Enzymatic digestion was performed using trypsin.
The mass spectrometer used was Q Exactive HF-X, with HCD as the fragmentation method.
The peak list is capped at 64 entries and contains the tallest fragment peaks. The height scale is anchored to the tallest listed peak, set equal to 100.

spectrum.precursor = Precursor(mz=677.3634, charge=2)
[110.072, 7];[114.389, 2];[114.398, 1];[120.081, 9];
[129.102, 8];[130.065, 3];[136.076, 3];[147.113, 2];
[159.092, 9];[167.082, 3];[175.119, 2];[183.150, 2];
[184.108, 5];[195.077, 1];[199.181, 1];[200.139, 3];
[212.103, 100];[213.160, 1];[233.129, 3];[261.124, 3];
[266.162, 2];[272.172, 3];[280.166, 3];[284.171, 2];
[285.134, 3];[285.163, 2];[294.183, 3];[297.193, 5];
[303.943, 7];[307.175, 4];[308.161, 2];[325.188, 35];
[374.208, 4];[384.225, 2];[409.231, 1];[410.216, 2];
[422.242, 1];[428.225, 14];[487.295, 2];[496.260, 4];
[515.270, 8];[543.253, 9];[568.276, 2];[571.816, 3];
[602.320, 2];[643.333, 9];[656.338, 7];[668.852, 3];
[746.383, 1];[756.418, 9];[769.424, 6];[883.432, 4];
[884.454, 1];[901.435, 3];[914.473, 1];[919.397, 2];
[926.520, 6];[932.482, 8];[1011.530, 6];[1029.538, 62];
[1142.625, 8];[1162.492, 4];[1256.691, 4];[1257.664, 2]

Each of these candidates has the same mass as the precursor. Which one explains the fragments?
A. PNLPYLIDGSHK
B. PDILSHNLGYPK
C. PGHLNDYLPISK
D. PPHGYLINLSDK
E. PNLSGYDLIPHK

Candidate A. How many b and y ions does each candidate match? 14 for A, 1 for B, 1 for C, 1 for D and 8 for E.

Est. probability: 0.99
Explained peaks: 212.103 (b2), 1029.538 (y9), 325.188 (b3), 428.225 (y4), 543.253 (y5), 1142.625 (y10), 515.270 (y9++), 932.482 (y8), 129.102 (y1-H2O), 656.338 (y6), 110.072 (H immonium), 769.424 (y7), 1011.530 (y9-H2O), 297.193 (a3), 184.108 (a2), 374.208 (internal LPY), 307.175 (b3-H2O), 571.816 (y10++), 136.076 (Y immonium), 668.852 (precursor-NH3++), 261.124 (internal PY), 233.129 (internal PY-CO), 284.171 (y2), 602.320 (internal PYLID), 147.113 (y1), 410.216 (y4-H2O), 568.276 (b5-NH3), 266.162 (y2-H2O), 487.295 (internal LPYL), 308.161 (b3-NH3), 195.077 (b2-NH3), 422.242 (b4), 914.473 (y8-H2O)